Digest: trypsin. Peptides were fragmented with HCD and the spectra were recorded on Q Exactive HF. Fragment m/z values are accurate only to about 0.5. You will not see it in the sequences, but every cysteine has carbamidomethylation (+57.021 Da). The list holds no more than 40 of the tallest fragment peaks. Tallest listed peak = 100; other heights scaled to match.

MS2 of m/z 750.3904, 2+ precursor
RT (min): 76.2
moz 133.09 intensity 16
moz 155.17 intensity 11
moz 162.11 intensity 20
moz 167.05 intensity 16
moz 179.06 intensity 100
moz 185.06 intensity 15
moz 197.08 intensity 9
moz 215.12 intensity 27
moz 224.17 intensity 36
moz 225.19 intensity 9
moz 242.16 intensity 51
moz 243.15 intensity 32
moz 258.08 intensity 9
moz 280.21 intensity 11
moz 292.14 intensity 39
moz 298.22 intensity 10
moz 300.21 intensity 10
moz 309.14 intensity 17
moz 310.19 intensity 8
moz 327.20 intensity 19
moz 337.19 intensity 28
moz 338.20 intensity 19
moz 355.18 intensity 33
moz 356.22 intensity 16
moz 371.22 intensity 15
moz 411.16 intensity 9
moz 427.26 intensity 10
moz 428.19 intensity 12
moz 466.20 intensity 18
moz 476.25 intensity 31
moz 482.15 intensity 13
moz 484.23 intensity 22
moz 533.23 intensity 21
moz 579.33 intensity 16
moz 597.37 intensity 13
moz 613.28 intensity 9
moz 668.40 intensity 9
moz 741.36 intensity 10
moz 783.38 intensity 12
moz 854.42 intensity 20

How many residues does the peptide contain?
It has 14 residues.

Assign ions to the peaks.
y(1) +C 179.06
y(2) +I 292.14
y(4) +PS 476.25
y(5) +G 533.23
b(3) +ELL 356.22
b(4) +Q 484.23
b(5) +L 597.37
b(6) +A 668.40
b(7) +D 783.38
b(8) +A 854.42
b(4)-H2O 466.20
b(5)-H2O 579.33
a(2) 215.12
precursor-H2O++ 741.36

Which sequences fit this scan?
1. ELLQLADALGPSIC - 0.99

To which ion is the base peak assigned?
The peak at m/z 179.06 is the ion y(1), which here means the last residue (C), charge 1+.

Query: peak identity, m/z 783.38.
Peak m/z 783.38 -> b(7): the first 7 residues (ELLQLAD), charge 1+.

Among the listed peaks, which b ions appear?
b3, b4, b5, b6, b7 and b8.

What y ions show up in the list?
y1, y2, y4 and y5.